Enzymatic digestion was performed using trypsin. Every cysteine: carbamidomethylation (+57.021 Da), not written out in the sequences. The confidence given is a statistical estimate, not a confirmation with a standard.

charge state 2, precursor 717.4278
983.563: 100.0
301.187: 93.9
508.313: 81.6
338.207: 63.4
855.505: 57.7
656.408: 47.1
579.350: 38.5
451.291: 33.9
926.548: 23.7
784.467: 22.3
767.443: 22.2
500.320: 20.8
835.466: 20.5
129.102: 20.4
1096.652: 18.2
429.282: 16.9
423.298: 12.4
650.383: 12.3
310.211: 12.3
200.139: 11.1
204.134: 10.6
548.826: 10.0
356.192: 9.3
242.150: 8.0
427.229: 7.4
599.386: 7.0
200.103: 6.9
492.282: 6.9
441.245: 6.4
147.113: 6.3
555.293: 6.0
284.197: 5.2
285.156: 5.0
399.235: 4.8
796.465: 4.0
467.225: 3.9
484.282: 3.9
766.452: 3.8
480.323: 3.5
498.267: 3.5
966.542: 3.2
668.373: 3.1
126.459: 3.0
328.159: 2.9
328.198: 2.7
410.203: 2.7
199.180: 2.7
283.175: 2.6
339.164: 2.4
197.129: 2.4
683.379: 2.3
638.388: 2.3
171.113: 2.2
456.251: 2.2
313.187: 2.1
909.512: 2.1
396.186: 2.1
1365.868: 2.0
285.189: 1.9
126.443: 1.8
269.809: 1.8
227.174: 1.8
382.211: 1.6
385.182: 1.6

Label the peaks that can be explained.
147.113 -> y(1) +K, 204.134 -> y(2) +G, 301.187 -> y(3) +P, 429.282 -> y(4) +K, 500.320 -> y(5) +A, 599.386 -> y(6) +V, 656.408 -> y(7) +G, 784.467 -> y(8) +Q, 855.505 -> y(9) +A, 926.548 -> y(10) +A, 983.563 -> y(11) +G, 492.282 -> y(11)++, 1096.652 -> y(12) +L, 548.826 -> y(12)++, 338.207 -> b(3) +(-17.03)-QII, 451.291 -> b(4) +L, 508.313 -> b(5) +G, 579.350 -> b(6) +A, 650.383 -> b(7) +A, 835.466 -> b(9) +QG, 129.102 -> y(1)-H2O, 283.175 -> y(3)-H2O, 767.443 -> y(8)-NH3, 909.512 -> y(10)-NH3, 966.542 -> y(11)-NH3, 197.129 -> a(2), 310.211 -> a(3), 423.298 -> a(4), 171.113 -> LG internal, 199.180 -> II-CO internal, 200.103 -> AQ internal, 200.139 -> AK internal, 227.174 -> II internal, 242.150 -> LGA internal, 284.197 -> ILG internal, 285.156 -> QGV internal, 313.187 -> LGAA internal, 328.159 -> GAAQ internal, 356.192 -> AQGV internal

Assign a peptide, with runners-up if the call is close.
- (-17.03)-QIILGAAQGVAKPGK [confident, 99%]

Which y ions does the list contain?
y1, y2, y3, y4, y5, y6, y7, y8, y9, y10, y11 and y12.